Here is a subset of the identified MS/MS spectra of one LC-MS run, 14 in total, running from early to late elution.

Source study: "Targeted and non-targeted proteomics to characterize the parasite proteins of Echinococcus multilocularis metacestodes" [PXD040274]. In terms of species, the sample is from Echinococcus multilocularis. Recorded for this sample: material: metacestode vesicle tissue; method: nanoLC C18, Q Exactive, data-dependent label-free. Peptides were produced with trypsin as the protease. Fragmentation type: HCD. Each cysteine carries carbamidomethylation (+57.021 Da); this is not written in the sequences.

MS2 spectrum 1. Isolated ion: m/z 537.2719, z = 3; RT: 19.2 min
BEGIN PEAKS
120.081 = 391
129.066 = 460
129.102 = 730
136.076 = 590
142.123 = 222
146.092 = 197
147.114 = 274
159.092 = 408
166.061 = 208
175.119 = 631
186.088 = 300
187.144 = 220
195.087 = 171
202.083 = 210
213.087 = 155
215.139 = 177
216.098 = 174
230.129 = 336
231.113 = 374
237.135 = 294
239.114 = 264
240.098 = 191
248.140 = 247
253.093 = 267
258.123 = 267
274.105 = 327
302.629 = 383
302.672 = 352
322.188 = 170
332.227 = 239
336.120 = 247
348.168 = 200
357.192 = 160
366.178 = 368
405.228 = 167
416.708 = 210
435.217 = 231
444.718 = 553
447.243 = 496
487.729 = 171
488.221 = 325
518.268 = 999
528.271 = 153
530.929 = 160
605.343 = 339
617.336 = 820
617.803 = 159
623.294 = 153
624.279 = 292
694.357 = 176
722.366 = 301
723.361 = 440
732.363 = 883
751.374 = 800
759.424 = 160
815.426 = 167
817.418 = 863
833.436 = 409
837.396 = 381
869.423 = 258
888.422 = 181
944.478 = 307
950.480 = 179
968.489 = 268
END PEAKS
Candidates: {"QFVHEVHDVASNAR at M+1": "90%"}
Matched peaks:
120.081 F immonium
175.119 y(1)
248.140 a(2)
258.123 b(2)-18
348.168 int. VHE-18
357.192 b(3)-18
366.178 int. VHE
435.217 y(8)^2
487.729 b(8)-18^2
488.221 b(8)-17^2
518.268 y(5)
530.929 parent-18^3
617.336 y(6)
617.803 y(11)^2
623.294 b(5)-18
624.279 b(5)-17
722.366 b(6)-18
732.363 y(7)
869.423 y(8)
950.480 y(9)-18
968.489 y(9)

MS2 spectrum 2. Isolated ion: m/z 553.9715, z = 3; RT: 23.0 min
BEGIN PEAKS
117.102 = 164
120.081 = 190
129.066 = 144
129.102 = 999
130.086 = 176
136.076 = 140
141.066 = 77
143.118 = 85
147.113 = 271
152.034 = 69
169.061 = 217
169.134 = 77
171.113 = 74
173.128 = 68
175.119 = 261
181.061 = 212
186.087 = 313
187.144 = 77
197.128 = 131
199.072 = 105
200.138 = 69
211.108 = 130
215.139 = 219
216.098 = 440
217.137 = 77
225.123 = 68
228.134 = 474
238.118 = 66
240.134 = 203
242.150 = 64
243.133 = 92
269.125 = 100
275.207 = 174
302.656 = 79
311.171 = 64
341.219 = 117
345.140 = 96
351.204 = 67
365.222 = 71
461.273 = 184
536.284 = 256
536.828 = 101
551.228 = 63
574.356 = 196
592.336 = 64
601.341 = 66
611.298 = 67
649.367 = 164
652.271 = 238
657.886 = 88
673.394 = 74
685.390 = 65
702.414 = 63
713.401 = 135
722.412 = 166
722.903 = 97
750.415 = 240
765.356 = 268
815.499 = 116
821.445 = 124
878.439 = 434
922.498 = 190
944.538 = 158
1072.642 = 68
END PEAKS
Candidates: {"SQELEKELQLGEKK at M+1": "99%"}
Matched peaks:
129.102 y(1)-18
130.086 y(1)-17
147.113 y(1)
199.072 b(2)-17
216.098 b(2)
275.207 y(2)
345.140 b(3)
461.273 y(4)
536.828 y(9)^2
574.356 y(5)
592.336 y(10)-18^2
601.341 y(10)^2
649.367 y(11)-17^2
657.886 y(11)^2
685.390 y(6)-17
702.414 y(6)
713.401 y(12)-18^2
722.412 y(12)^2
815.499 y(7)
944.538 y(8)
1072.642 y(9)

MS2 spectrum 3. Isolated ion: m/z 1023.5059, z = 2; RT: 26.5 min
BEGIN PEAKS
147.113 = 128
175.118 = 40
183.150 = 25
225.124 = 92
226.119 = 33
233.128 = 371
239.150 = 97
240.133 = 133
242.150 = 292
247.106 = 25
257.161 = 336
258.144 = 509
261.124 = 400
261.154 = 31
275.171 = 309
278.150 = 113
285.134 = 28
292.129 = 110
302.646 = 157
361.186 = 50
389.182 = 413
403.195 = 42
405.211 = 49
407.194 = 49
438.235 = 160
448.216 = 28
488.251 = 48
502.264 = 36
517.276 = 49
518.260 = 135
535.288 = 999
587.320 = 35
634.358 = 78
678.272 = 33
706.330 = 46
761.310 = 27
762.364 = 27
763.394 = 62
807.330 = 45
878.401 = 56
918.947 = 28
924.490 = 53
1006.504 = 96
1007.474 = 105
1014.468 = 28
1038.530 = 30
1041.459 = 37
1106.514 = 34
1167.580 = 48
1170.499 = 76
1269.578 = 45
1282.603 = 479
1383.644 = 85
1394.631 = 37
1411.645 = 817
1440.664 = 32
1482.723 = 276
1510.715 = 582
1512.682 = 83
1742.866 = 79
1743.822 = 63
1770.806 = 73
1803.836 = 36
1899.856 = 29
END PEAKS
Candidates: {"LQYTVYRNEDEVPYQK at M+1": "99%"}
Matched peaks:
147.113 y(1)
225.124 b(2)-17
233.128 int. PY-28
242.150 b(2)
257.161 y(2)-18
258.144 y(2)-17
261.124 int. PY
275.171 y(2)
292.129 int. QY
389.182 int. PYQ
405.211 b(3)
438.235 y(3)
488.251 b(4)-18
517.276 y(4)-18
518.260 y(4)-17
535.288 y(4)
587.320 b(5)-18
634.358 y(5)
706.330 b(11)^2
763.394 y(6)
924.490 b(7)
1007.474 y(8)
1038.530 b(8)
1167.580 b(9)
1282.603 b(10)
1383.644 a(11)
1394.631 b(11)-17
1411.645 b(11)
1440.664 y(11)
1482.723 a(12)
1510.715 b(12)
1770.806 b(14)
1803.836 y(14)

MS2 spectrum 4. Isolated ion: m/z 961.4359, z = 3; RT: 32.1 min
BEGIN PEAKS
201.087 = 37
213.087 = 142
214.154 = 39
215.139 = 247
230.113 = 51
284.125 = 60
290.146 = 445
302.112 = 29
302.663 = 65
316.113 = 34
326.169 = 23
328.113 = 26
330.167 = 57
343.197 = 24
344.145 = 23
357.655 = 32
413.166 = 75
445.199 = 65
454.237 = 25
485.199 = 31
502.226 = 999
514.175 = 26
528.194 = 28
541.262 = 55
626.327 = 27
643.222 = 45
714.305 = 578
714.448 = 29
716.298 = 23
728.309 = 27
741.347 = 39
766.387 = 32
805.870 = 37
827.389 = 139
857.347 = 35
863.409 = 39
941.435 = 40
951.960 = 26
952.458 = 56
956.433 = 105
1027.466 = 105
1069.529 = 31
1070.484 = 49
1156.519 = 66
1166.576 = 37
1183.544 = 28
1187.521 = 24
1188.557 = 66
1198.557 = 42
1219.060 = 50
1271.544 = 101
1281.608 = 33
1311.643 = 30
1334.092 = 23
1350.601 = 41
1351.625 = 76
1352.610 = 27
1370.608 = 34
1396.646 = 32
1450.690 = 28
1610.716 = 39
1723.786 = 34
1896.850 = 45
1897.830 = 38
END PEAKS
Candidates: {"TIDDPDAEKPKDWVDEAEIPDPDDR at M+1": "99%"}
Matched peaks:
201.087 int. AE
213.087 int. DP
215.139 b(2)
284.125 int. PDA
290.146 y(2)
302.112 int. DW
316.113 int. DAE
326.169 int. IPD
328.113 int. DDP
330.167 b(3)
344.145 int. IDD
357.655 y(6)^2
413.166 int. PDAE
445.199 b(4)
485.199 y(4)-17
502.226 y(4)
541.262 int. PDAEK
626.327 int. PKDWV
714.305 y(6)
728.309 b(7)
827.389 y(7)
857.347 b(8)
863.409 b(15)^2
956.433 y(8)
1027.466 y(9)
1156.519 y(10)
1219.060 y(21)^2
1271.544 y(11)
1334.092 y(23)^2
1352.610 y(12)-18
1370.608 y(12)
1896.850 y(16)

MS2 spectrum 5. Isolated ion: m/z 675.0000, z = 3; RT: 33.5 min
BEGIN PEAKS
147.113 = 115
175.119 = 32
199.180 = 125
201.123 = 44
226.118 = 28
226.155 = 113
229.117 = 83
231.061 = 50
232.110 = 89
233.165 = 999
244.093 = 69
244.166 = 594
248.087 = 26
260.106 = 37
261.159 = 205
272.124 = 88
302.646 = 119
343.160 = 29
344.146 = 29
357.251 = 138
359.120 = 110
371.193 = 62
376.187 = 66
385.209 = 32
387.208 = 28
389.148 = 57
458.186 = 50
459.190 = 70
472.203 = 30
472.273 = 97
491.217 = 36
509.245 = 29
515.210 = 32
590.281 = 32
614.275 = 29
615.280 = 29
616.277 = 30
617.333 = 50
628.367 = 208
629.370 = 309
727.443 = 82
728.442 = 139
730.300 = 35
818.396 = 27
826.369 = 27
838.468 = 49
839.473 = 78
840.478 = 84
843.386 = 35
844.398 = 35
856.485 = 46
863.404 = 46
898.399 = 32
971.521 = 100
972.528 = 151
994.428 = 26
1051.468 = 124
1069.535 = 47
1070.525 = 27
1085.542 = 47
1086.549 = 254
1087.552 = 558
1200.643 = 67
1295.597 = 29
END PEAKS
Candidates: {"LLCVEIDKGMMDNQSIR at M+1": "90%"}
Matched peaks:
175.119 y(1)
199.180 a(2)
387.208 b(3)
590.281 y(10)^2
617.333 y(5)
818.396 y(14)^2
863.404 y(7)
898.399 y(15)^2
971.521 b(8)
972.528 b(8) 13C
994.428 y(8)
1051.468 y(9)

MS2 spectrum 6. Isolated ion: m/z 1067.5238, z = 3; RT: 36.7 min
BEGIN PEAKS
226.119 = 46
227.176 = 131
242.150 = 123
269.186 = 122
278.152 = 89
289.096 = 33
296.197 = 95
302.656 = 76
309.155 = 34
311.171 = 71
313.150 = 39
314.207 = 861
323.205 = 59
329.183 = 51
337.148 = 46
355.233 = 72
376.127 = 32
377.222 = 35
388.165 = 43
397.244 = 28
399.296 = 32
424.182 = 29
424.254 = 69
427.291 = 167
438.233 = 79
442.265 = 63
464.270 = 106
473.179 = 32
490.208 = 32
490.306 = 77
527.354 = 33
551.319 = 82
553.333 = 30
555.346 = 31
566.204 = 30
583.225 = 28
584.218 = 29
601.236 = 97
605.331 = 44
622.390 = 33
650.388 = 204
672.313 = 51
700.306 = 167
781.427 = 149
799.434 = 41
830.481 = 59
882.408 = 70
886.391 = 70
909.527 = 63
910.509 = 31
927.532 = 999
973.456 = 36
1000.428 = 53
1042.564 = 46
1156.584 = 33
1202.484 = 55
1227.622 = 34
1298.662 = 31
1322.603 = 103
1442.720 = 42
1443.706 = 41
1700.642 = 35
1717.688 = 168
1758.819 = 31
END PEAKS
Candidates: {"SLILQPGASCQVWNSDSGAANDPPKDLVMK at M+2": "98%"}
Matched peaks:
226.119 int. QP
227.176 int. LI
242.150 int. LQ
278.152 y(2)
289.096 int. CQ
296.197 b(3)-18
313.150 int. PGAS
314.207 b(3)
323.205 int. PPK
355.233 int. ILQ
376.127 int. SCQ
377.222 y(3)
388.165 int. CQV
399.296 a(4)
424.182 int. NDPP
427.291 b(4)
438.233 int. DPPK
464.270 y(8)^2
473.179 int. PGASC
490.306 y(4)
527.354 a(5)
551.319 int. PPKDL
553.333 int. PKDLV
555.346 b(5)
601.236 int. PGASCQ
605.331 y(5)
650.388 int. PPKDLV
830.481 y(7)
909.527 y(8)-18
910.509 y(8)-17
927.532 y(8)
1042.564 y(9)
1156.584 y(10)
1227.622 y(11)
1298.662 y(12)
1322.603 y(25)^2
1442.720 y(14)
1758.819 y(17)

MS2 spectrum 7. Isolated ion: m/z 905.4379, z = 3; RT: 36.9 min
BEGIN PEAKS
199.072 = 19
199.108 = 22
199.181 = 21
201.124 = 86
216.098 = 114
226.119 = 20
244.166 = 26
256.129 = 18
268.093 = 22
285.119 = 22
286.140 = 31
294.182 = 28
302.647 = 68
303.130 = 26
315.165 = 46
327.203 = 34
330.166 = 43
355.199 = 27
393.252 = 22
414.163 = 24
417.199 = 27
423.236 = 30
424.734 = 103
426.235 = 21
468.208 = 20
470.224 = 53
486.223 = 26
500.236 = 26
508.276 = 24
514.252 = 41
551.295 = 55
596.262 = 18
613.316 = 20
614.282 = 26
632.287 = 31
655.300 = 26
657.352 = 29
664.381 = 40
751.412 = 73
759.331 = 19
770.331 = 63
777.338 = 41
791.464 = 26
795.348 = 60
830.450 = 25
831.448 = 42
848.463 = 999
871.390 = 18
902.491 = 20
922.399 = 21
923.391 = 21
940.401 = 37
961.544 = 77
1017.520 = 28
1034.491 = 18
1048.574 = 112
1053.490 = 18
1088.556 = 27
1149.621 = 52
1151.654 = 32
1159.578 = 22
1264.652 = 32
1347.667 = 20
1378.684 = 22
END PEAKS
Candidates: {"SIESSQYPTGVDANDTSIPSIQTFR at M+1": "99%"}
Matched peaks:
199.108 int. PT
201.124 b(2)
216.098 int. SQ
256.129 int. PTG
285.119 int. SSQ-18
286.140 int. VDA
303.130 int. SSQ
330.166 b(3)
355.199 int. PTGV
417.199 b(4)
423.236 y(3)
424.734 y(7)^2
426.235 int. PSIQ
470.224 int. PTGVD
486.223 b(5)-18
551.295 y(4)
614.282 b(6)-18
632.287 b(6)
664.381 y(5)
751.412 y(6)
777.338 b(7)-18
795.348 b(7)
830.450 y(7)-18
831.448 y(7)-17
848.463 y(7)
961.544 y(8)
1048.574 y(9)
1149.621 y(10)
1264.652 y(11)
1378.684 y(12)

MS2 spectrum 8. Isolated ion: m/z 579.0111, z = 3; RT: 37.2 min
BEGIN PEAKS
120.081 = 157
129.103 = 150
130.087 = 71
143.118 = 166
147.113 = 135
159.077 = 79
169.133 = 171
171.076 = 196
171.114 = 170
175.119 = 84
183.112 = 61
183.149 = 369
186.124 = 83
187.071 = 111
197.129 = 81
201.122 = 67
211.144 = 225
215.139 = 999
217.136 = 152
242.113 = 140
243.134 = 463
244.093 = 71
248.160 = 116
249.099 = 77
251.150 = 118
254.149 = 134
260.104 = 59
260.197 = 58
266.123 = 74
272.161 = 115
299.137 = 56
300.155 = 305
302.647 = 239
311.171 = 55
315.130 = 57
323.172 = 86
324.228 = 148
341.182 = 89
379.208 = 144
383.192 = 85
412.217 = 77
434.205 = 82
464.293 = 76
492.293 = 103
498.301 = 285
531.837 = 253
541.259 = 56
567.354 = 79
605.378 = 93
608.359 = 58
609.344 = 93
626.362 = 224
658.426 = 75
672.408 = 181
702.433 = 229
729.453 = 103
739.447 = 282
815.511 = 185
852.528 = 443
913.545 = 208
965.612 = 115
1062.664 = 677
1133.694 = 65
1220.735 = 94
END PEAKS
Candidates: {"IEGLTSAPILIQHITK at M+1": "99%"}
Matched peaks:
129.103 y(1)-18
130.087 y(1)-17
143.118 int. GL-28
147.113 y(1)
159.077 int. SA
171.114 int. GL
183.149 int. PI-28
187.071 int. EG
211.144 int. PI
215.139 a(2)
243.134 b(2)
248.160 y(2)
251.150 int. HI
266.123 int. QH
272.161 a(3)
300.155 b(3)
324.228 int. PIL
379.208 int. IQH
492.293 int. LIQH
498.301 y(4)
531.837 y(9)^2
567.354 y(10)^2
626.362 y(5)
702.433 int. PILIQH
739.447 y(6)
852.528 y(7)
965.612 y(8)
1062.664 y(9)
1133.694 y(10)
1220.735 y(11)

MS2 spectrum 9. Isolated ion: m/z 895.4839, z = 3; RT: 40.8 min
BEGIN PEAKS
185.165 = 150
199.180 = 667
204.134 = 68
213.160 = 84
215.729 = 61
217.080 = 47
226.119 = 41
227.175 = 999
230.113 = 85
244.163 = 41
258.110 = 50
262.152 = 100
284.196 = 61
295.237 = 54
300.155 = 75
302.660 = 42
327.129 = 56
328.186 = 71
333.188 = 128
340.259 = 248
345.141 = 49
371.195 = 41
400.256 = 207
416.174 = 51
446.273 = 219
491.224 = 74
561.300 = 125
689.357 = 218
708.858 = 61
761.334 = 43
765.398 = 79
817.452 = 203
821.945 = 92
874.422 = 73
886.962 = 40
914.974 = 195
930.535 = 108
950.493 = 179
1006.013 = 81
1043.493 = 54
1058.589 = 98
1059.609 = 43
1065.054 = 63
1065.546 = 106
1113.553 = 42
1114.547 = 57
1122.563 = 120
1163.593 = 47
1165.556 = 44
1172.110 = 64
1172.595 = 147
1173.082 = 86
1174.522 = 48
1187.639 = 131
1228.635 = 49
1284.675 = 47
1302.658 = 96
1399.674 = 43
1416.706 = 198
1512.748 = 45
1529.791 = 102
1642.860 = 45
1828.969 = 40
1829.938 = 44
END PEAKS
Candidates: {"LLIVDTQAGELLNDEQLKQDIASR at M+2": "99%"}
Matched peaks:
185.165 int. IV-28
199.180 a(2)
213.160 int. IV
217.080 int. DT
227.175 b(2)
230.113 int. TQ
258.110 int. EQ
262.152 y(2)
300.155 int. GEL
327.129 int. DTQ-18
328.186 int. IVD
333.188 y(3)
340.259 b(3)
345.141 int. DTQ
371.195 int. EQL
416.174 int. DTQA
446.273 y(4)
561.300 y(5)
689.357 y(6)
708.858 y(12)^2
765.398 y(13)^2
817.452 y(7)
821.945 y(14)^2
914.974 y(16)^2
930.535 y(8)
950.493 y(17)^2
1006.013 y(18)-17^2
1058.589 y(9)
1065.054 y(19)^2
1065.546 y(19)^2 13C
1113.553 y(20)-18^2
1122.563 y(20)^2
1187.639 y(10)
1228.635 y(22)^2
1302.658 y(11)
1399.674 y(12)-17
1416.706 y(12)
1529.791 y(13)

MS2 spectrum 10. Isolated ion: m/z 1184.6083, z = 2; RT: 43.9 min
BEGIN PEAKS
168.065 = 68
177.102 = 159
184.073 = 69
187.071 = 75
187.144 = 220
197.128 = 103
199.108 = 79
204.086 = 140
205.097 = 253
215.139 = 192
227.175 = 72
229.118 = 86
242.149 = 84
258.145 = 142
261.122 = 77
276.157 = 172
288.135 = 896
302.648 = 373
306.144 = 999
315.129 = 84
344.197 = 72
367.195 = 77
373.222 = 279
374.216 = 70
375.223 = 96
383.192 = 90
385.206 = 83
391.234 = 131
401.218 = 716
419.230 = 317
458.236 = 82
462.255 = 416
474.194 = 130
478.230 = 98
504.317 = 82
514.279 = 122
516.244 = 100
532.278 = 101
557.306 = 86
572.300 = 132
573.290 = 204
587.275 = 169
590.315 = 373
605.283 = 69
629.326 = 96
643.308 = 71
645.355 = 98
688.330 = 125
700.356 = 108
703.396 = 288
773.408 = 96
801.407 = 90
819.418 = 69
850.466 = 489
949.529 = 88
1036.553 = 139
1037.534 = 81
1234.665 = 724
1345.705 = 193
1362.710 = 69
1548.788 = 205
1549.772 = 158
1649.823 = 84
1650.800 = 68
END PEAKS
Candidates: {"GFTIIDATGEQPTSVFIQSVEK at M+1": "99%"}
Matched peaks:
177.102 a(2)
187.071 int. DA
187.144 int. TI-28
197.128 int. TI-18
199.108 int. PT
205.097 b(2)
215.139 int. TI
227.175 int. II
229.118 int. ID
242.149 int. IQ
258.145 y(2)-18
276.157 y(2)
288.135 b(3)-18
306.144 b(3)
315.129 int. GEQ
375.223 y(3)
385.206 int. PTSV
391.234 a(4)
401.218 b(4)-18
419.230 b(4)
462.255 y(4)
532.278 int. PTSVF
572.300 y(5)-18
573.290 y(5)-17
590.315 y(5)
629.326 b(6)-18
645.355 int. PTSVFI
700.356 b(7)-18
703.396 y(6)
801.407 b(8)-18
819.418 b(8)
850.466 y(7)
949.529 y(8)
1036.553 y(9)
1234.665 y(11)
1345.705 y(12)-17
1362.710 y(12)
1548.788 y(14)
1649.823 y(15)

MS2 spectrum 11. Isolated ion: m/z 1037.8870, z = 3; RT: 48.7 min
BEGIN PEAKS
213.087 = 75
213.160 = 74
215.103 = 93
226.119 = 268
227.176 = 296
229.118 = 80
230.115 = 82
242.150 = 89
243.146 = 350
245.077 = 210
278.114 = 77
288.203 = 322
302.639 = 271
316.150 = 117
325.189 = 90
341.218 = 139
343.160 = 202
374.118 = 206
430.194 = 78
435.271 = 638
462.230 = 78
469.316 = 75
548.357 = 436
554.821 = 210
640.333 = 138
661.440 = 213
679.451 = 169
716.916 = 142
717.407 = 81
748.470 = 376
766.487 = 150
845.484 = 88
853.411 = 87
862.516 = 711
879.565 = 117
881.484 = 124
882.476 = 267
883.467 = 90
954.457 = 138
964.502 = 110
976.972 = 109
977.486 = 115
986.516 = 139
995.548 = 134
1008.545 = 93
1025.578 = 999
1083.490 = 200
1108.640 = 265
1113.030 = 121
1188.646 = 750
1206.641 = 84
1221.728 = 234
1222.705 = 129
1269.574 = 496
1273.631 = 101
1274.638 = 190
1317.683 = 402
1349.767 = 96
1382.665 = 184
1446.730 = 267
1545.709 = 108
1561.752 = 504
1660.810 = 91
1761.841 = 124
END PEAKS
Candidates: {"LLNKPLSLNDLQTVDEEYYNSLLFIR at M+1": "99%"}
Matched peaks:
215.103 int. VD
227.176 b(2)
229.118 int. DL
230.115 int. QT
242.150 int. LQ
243.146 int. NK
245.077 int. DE
278.114 int. YN
288.203 y(2)
316.150 int. TVD
341.218 b(3)
343.160 int. LND
374.118 int. DEE
430.194 int. SLND
435.271 y(3)
469.316 b(4)
548.357 y(4)
554.821 b(10)^2
640.333 int. PLSLND
661.440 y(5)
679.451 b(6)
716.916 b(13)-18^2
717.407 b(13)-17^2
748.470 y(6)
766.487 b(7)
845.484 y(7)-17
862.516 y(7)
879.565 b(8)
1008.545 y(8)-17
1025.578 y(8)
1108.640 b(10)
1188.646 y(9)
1221.728 b(11)
1273.631 b(22)-17^2
1317.683 y(10)
1349.767 b(12)
1446.730 y(11)
1561.752 y(12)
1660.810 y(13)

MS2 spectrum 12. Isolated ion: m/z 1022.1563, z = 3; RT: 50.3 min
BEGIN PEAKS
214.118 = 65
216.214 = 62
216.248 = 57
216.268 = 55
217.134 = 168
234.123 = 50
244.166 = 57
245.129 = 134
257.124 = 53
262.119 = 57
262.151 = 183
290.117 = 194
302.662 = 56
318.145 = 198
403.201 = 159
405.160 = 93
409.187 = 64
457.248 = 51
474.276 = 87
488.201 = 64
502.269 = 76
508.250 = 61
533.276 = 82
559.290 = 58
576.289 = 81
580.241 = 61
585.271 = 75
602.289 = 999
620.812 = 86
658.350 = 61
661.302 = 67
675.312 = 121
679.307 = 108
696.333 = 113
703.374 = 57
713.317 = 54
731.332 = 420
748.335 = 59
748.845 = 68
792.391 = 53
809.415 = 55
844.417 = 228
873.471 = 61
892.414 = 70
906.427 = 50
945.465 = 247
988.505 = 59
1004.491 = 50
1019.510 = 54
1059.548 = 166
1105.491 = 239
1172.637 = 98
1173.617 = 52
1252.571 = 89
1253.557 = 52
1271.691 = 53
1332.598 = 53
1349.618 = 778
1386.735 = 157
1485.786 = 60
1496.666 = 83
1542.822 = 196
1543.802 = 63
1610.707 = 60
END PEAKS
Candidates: {"STFFNVLTTSAAAAANFPFCTIEPNESR at M+1": "90%"}
Matched peaks:
214.118 int. NV
234.123 int. FN-28
245.129 y(2)-17
257.124 int. AAN
262.119 int. FN
262.151 y(2)
318.145 b(3)-18
405.160 int. PFC
409.187 int. FFN
580.241 b(5)-17
602.289 y(5)
675.312 y(11)^2
679.307 b(6)-17
696.333 b(6)
713.317 y(6)-18
731.332 y(6)
748.335 int. PFCTIE
748.845 y(12)^2
792.391 b(7)-17
809.415 b(7)
844.417 y(7)
945.465 y(8)
1105.491 y(9)
1252.571 y(10)
1332.598 y(11)-17
1349.618 y(11)
1496.666 y(12)
1610.707 y(13)

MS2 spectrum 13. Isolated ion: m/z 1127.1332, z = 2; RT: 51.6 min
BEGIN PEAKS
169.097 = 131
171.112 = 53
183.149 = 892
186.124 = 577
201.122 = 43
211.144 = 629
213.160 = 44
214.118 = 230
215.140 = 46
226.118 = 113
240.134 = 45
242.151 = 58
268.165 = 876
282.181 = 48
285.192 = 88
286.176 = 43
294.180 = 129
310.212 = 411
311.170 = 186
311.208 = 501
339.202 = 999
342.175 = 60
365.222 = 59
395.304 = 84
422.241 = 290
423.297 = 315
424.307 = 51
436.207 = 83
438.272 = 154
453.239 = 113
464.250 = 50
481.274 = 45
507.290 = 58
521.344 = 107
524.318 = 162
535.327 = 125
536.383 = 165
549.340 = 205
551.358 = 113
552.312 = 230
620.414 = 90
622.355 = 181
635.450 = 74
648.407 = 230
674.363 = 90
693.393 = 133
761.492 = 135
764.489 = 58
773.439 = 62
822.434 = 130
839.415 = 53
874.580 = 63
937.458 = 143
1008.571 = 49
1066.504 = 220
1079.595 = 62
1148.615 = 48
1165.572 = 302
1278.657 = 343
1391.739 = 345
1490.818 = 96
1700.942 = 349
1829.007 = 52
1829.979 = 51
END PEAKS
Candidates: {"NVPIGAPLVIIVEDEASIGAFK at M+1": "99%"}
Matched peaks:
186.124 a(2)
214.118 b(2)
226.118 int. GAP
242.151 int. IGA
268.165 int. PIG
282.181 int. APL
294.180 y(2)
310.212 int. VPI
311.170 b(3)
339.202 int. PIGA
365.222 y(3)
422.241 y(4)
423.297 int. PLVI
464.250 b(5)-17
481.274 b(5)
524.318 a(6)
535.327 y(5)
536.383 int. PLVII
549.340 int. PIGAPL
552.312 b(6)
622.355 y(6)
635.450 int. PLVIIV
693.393 y(7)
822.434 y(8)
937.458 y(9)
1066.504 y(10)
1165.572 y(11)
1278.657 y(12)
1391.739 y(13)
1490.818 y(14)
1700.942 y(16)
1829.007 y(18)

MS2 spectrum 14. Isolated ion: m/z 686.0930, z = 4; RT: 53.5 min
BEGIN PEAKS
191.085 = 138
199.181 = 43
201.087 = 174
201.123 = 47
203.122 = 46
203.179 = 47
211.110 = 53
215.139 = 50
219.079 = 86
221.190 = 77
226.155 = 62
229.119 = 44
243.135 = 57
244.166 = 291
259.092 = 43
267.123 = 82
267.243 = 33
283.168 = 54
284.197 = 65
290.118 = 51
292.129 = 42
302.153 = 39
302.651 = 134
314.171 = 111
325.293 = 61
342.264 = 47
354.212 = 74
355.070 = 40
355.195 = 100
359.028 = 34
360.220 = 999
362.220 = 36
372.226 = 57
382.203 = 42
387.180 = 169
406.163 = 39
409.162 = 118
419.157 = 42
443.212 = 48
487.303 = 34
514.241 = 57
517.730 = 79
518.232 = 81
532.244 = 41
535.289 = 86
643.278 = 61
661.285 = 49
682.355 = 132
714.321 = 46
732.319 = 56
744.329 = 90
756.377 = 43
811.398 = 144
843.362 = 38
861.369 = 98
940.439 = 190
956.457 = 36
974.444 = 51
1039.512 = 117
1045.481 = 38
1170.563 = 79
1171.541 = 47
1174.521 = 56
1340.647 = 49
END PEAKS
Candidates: {"SMAELEAELAELIGLMVEEFYQPK at M+1": "99%"}
Matched peaks:
191.085 a(2)
219.079 b(2)
226.155 y(2)-18
244.166 y(2)
284.197 int. LIG
290.118 b(3)
302.153 int. GLM
314.171 int. AEL
354.212 y(3)-18
355.195 y(3)-17
372.226 y(3)
406.163 int. EEF
419.157 b(4)
443.212 int. AELE
514.241 b(5)-18
532.244 b(5)
535.289 y(4)
643.278 b(6)-18
661.285 b(6)
682.355 y(5)
714.321 b(7)-18
732.319 b(7)
811.398 y(6)
843.362 b(8)-18
861.369 b(8)
940.439 y(7)
956.457 b(9)-18
974.444 b(9)
1039.512 y(8)
1045.481 b(10)
1170.563 y(9)
1174.521 b(11)
1340.647 y(11)